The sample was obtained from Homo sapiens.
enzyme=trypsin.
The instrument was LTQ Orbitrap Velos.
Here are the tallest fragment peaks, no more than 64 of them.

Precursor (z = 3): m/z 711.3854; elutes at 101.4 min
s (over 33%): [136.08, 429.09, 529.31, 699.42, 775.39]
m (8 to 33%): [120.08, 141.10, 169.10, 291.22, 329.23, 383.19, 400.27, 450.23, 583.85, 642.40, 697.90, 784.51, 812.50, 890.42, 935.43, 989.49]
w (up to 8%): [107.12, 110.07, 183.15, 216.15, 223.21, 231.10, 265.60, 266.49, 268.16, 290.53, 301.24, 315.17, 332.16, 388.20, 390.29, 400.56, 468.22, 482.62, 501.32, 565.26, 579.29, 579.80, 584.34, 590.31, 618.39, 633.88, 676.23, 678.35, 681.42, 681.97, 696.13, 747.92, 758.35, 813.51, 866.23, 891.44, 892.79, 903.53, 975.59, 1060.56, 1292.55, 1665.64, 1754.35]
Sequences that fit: {"(itraq4)-AIAELGIYPAVDPLDSTSR": "very high"}
Explained intensity: 65%
Bond coverage: 14 of 18
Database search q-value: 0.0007
Species: Homo sapiens
Matched peaks:
- 136.08: imm(Y)
- 141.10: internal PA-CO
- 169.10: internal PA
- 216.15: b1
- 268.16: internal PAV
- 329.23: b2
- 332.16: internal YPA
- 383.19: internal PAVD
- 388.20: y7(2+)
- 400.27: b3
- 450.23: y4
- 501.32: a4
- 529.31: b4
- 565.26: y5
- 579.29: y11(2+)
- 579.80: y11(2+) M+1
- 642.40: b5
- 678.35: y6
- 699.42: b6
- 775.39: y7
- 784.51: a7
- 812.50: b7
- 813.51: b7 M+1
- 890.42: y8
- 989.49: y9